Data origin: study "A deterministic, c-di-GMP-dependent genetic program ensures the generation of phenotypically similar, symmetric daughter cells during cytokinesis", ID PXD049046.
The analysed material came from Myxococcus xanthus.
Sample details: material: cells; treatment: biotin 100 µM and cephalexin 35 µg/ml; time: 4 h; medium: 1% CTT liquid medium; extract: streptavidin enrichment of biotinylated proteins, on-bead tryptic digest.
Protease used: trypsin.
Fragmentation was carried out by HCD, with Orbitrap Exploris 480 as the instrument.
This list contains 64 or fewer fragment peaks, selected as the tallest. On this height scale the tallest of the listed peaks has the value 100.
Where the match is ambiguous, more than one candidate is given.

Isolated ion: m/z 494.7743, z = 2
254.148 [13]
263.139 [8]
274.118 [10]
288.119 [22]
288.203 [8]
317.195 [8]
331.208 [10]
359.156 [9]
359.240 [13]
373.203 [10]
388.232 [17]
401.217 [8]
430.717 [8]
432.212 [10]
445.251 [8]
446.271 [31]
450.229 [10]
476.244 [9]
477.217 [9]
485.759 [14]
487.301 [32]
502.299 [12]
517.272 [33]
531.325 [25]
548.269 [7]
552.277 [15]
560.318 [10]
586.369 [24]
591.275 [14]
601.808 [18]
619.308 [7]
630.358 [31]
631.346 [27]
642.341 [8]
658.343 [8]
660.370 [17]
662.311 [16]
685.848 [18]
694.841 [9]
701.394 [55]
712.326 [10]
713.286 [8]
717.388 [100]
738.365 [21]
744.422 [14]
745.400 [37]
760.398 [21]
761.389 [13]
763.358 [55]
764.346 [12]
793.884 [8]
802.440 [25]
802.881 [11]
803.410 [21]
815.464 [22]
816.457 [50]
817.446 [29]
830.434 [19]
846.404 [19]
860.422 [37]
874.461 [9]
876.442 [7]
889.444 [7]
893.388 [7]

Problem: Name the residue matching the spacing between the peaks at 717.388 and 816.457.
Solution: gap=99.069; residue=valine (V); residue mass=99.068

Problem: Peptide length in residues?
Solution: Its length is 10 residues.

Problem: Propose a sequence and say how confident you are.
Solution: ATVGETVVGR, almost certain, 99%

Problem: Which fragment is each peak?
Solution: y3 331.208 | y5 531.325 | y6 660.370 | y7 717.388 | y8 816.457 | b7 658.343 | b3-H2O 254.148
Probably mixed in: LLTADETAR/2 at m/z 495.27, with y4 476.244 | y5 591.275 | y6 662.311 | y7 763.358 | y8 876.442